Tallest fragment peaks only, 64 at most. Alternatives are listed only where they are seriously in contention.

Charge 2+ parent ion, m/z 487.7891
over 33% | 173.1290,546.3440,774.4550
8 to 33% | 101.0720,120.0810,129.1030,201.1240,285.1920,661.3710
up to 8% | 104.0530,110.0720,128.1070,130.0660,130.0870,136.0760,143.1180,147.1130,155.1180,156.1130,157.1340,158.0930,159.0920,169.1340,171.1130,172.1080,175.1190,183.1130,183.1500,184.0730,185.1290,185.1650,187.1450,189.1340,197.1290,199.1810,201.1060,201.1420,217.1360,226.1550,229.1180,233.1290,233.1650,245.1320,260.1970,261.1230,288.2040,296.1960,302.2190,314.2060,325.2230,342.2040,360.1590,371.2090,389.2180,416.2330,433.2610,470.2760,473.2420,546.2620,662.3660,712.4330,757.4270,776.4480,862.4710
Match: TVLDLMLR(+14.02) (fairly confident)
Elemental formula: C43H79N11O12S
Error: +0.6 ppm
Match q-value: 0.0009
Ions assigned: 189.13: y1, 302.22: y2, 433.26: y3, 546.34: y4, 661.37: y5, 774.46: y6, 201.12: b2, 314.21: b3, 172.11: y1-NH3, 285.19: y2-NH3, 416.23: y3-NH3, 757.43: y6-NH3, 183.11: b2-H2O, 296.20: b3-H2O, 173.13: a2, 217.14: int LM-CO, 229.12: int LD, 245.13: int LM, 342.20: int LDL, 360.16: int DLM, 473.24: int LDLM, 104.05: imm(M)

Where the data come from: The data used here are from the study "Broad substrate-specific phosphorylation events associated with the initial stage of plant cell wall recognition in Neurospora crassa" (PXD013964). Biological source: Neurospora crassa. Sample conditions: strain: FGSC 2489; genotype: wild type; medium: Vogel's salts, pre-grown on 2% sucrose; treatment: D-galacturonic acid + L-rhamnose; dose: 1 mM each; time: 2 minute. Protease for the digest: trypsin. Spectra from Q Exactive.